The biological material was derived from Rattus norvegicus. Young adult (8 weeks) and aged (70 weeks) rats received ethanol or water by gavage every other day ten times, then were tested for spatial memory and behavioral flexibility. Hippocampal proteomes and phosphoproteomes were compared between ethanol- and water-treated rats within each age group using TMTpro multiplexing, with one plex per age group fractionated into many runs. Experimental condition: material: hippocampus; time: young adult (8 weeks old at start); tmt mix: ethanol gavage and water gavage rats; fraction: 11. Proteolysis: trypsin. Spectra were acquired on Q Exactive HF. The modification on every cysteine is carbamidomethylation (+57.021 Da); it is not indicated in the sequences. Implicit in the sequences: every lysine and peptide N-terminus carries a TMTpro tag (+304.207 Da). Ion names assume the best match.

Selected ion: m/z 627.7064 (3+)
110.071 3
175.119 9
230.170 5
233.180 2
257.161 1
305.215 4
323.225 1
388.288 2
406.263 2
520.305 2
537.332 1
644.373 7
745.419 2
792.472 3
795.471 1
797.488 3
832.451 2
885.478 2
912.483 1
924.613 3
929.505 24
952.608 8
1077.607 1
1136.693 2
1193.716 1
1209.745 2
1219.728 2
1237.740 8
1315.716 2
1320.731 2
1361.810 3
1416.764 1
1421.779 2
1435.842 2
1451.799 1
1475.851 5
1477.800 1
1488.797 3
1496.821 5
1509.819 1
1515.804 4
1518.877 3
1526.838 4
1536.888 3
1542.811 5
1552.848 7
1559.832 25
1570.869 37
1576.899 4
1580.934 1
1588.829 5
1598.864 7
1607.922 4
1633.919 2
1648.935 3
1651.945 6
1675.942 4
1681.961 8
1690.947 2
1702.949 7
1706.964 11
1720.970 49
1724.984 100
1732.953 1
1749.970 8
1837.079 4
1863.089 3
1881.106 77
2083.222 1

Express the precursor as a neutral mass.
Multiplying (m/z − 1.00728) by 3 gives a neutral mass of 1880.097 Da.

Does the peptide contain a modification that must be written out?
No reportable modification.

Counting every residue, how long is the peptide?
It contains 12 residues.

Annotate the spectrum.
175.119: y(1)
257.161: y(2)-NH3
305.215: tag ion
406.263: b(1)
520.305: b(2)
644.373: y(6)
745.419: y(7)
832.451: y(8)
912.483: y(9)-NH3
924.613: a(3)
929.505: y(9)
952.608: b(3)
1136.693: b(5)
1209.745: a(6)
1219.728: b(6)-H2O
1237.740: b(6)
1361.810: y(10)
1435.842: b(8)
1475.851: y(11)
1518.877: b(9)-H2O
1536.888: b(9)
1607.922: b(10)
1881.106: p

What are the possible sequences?
TNKPSTPTTAVR
Confidence: almost certain